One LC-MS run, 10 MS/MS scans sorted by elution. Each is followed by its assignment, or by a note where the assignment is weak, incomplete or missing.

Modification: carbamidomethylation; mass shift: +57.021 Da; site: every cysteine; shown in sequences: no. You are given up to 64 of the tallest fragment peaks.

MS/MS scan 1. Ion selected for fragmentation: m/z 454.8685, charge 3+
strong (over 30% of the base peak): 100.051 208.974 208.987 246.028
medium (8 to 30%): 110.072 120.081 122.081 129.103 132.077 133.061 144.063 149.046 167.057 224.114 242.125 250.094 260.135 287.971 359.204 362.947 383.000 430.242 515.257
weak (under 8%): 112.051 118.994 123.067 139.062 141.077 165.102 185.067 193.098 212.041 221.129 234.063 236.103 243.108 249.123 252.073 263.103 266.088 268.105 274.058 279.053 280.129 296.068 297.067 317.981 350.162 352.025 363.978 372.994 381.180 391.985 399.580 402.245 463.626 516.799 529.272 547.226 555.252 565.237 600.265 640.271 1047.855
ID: none found

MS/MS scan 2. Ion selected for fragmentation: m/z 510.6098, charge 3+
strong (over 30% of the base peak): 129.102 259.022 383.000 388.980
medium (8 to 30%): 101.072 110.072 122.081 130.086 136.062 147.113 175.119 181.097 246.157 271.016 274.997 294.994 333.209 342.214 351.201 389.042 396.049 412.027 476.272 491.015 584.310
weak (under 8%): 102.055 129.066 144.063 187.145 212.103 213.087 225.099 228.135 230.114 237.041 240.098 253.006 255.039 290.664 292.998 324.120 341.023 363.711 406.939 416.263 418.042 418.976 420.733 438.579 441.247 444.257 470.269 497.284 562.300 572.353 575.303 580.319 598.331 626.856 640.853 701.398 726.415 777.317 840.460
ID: TEAPTTRGGSRVAAR
Confidence: long shot
Alternative assignments: RVLNDLEVAGKCR (long shot)
The evidence is split between these peptides.
Peak identities (top candidate):
m/z 102.055: immonium E
m/z 175.119: y1
m/z 213.087: b2-18
m/z 246.157: y2
m/z 416.263: y4
m/z 572.353: y5

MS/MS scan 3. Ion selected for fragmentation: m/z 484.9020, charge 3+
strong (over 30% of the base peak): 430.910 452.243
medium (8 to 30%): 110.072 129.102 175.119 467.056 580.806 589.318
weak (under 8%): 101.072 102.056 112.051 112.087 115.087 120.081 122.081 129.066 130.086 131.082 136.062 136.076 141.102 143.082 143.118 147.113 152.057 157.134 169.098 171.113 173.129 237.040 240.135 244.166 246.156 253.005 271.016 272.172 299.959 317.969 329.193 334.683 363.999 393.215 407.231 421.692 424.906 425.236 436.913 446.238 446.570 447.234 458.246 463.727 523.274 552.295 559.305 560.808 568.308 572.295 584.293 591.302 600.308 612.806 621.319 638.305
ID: unassigned

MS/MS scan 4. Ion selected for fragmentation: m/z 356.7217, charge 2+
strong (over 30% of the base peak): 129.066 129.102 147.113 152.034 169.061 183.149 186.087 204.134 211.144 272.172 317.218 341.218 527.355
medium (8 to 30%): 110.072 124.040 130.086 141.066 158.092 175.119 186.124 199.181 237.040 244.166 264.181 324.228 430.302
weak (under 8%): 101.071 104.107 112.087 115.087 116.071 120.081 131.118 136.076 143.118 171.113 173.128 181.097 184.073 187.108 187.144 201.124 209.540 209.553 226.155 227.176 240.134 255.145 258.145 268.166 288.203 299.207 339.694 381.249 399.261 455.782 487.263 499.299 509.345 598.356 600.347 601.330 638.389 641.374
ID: GQPILGK
Confidence: very likely
Mods: none | Precursor mass error: +1.3 ppm | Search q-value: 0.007 | Residues the ladder does not order: G1-Q2
Peak identities:
m/z 101.071: immonium Q
m/z 129.102: y1-18
m/z 130.086: y1-17
m/z 147.113: y1
m/z 158.092: a2
m/z 169.061: b2-17
m/z 186.087: b2
m/z 186.124: y2-18
m/z 187.108: y2-17
m/z 204.134: y2
m/z 255.145: a3
m/z 264.181: y5^2+
m/z 299.207: y3-18
m/z 317.218: y3
m/z 324.228: int. PIL
m/z 381.249: int. PILG
m/z 430.302: y4
m/z 527.355: y5
m/z 638.389: y6-17

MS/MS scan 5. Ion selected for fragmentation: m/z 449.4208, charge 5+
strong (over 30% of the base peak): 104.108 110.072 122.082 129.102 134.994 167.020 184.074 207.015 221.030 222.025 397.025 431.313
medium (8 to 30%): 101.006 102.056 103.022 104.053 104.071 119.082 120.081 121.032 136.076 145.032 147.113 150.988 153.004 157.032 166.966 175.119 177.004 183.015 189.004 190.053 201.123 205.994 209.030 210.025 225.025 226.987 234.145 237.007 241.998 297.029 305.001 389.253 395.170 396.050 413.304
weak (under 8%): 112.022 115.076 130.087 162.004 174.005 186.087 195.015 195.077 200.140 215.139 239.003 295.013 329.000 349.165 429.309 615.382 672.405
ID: TQYKAEMEDLHAQLDHVSK
Confidence: toss-up
Peak identities:
m/z 102.056: immonium E
m/z 104.053: immonium M
m/z 110.072: immonium H
m/z 129.102: y1-18
m/z 130.087: y1-17
m/z 136.076: immonium Y
m/z 147.113: y1
m/z 234.145: y2

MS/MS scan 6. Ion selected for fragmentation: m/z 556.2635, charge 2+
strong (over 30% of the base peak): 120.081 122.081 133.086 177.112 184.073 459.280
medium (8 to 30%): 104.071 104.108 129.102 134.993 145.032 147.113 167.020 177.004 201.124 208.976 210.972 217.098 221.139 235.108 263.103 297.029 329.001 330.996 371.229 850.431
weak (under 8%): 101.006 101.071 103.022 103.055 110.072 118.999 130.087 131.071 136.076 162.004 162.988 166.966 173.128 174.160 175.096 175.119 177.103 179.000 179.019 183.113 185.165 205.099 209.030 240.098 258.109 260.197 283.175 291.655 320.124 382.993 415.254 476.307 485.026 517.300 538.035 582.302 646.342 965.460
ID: no reliable match

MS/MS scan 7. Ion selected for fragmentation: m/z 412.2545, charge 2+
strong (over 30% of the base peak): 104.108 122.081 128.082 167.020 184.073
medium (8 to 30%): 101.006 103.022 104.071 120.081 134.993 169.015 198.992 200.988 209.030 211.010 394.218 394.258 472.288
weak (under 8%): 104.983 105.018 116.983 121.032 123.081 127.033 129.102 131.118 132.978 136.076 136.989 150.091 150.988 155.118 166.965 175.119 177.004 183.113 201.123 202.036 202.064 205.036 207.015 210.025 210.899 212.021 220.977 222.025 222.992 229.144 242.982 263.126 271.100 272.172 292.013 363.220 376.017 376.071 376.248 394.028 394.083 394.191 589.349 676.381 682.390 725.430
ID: no confident match

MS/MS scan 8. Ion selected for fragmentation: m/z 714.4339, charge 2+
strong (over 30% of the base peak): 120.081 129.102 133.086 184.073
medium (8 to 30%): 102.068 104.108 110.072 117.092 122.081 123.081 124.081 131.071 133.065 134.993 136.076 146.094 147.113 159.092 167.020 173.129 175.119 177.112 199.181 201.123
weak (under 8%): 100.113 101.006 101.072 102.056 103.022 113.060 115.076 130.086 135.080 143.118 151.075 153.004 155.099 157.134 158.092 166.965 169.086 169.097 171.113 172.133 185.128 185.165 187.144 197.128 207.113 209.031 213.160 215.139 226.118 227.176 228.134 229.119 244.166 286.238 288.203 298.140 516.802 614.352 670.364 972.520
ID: unassigned

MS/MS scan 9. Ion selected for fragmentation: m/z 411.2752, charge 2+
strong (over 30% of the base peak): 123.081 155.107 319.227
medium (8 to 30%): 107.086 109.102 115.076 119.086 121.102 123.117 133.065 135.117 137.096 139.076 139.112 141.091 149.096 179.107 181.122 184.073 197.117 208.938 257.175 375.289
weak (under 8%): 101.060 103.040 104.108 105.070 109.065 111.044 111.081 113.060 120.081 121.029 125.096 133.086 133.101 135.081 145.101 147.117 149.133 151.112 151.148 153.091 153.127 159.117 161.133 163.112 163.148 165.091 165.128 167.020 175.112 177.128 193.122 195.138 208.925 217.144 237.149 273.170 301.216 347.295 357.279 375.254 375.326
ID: unknown

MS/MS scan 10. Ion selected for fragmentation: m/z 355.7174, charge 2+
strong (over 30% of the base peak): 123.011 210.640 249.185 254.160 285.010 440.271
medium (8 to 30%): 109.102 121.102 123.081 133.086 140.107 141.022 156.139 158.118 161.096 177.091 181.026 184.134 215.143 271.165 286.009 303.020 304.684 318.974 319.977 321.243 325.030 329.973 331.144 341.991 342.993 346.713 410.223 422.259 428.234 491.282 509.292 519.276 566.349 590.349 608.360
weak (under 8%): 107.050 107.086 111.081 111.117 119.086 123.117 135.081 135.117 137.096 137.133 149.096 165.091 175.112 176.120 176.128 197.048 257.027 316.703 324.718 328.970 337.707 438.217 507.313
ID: none found

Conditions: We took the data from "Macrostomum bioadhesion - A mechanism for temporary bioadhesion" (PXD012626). Taxon: Macrostomum lignano. Proteins were subjected to digestion with trypsin. Spectra from Q Exactive, fragmentation method HCD.